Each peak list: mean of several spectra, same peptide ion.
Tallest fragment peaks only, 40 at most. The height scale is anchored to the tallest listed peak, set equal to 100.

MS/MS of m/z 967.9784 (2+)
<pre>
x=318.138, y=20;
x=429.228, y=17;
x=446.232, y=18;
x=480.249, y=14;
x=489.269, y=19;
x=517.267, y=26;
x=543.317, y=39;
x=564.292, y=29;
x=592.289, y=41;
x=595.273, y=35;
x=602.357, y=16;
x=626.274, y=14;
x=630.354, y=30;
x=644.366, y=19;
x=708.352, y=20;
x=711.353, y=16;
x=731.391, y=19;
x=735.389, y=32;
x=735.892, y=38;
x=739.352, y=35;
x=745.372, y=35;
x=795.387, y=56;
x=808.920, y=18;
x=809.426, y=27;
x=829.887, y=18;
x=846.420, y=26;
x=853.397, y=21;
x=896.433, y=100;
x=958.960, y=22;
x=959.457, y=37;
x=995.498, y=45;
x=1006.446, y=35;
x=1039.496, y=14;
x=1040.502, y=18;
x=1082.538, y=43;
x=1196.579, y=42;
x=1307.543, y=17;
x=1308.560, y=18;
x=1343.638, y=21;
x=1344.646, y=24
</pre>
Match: LYSDLFNSVTSLDYAAR
Posterior probability: 99%
Formula: C87H131N21O29; Bonds covered: 10 of 16
Peaks accounted for:
<pre>
x=318.138, y=20, id=?;
x=429.228, y=17, id=?;
x=446.232, y=18, id=?;
x=480.249, y=14, id=y4;
x=489.269, y=19, id=?;
x=517.267, y=26, id=?;
x=543.317, y=39, id=?;
x=564.292, y=29, id=a5;
x=592.289, y=41, id=b5;
x=595.273, y=35, id=y5;
x=602.357, y=16, id=?;
x=626.274, y=14, id=?;
x=630.354, y=30, id=?;
x=644.366, y=19, id=?;
x=708.352, y=20, id=y6;
x=711.353, y=16, id=a6;
x=731.391, y=19, id=?;
x=735.389, y=32, id=?;
x=735.892, y=38, id=?;
x=739.352, y=35, id=b6;
x=745.372, y=35, id=?;
x=795.387, y=56, id=y7;
x=808.920, y=18, id=?;
x=809.426, y=27, id=?;
x=829.887, y=18, id=y15++;
x=846.420, y=26, id=?;
x=853.397, y=21, id=b7;
x=896.433, y=100, id=y8;
x=958.960, y=22, id=parent-H2O++;
x=959.457, y=37, id=parent-NH3++;
x=995.498, y=45, id=y9;
x=1006.446, y=35, id=?;
x=1039.496, y=14, id=b9;
x=1040.502, y=18, id=b9 iso1;
x=1082.538, y=43, id=y10;
x=1196.579, y=42, id=y11;
x=1307.543, y=17, id=?;
x=1308.560, y=18, id=?;
x=1343.638, y=21, id=y12;
x=1344.646, y=24, id=y12 iso1
</pre>

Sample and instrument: Sample origin: Zea mays. MS2 fragmentation method: CID.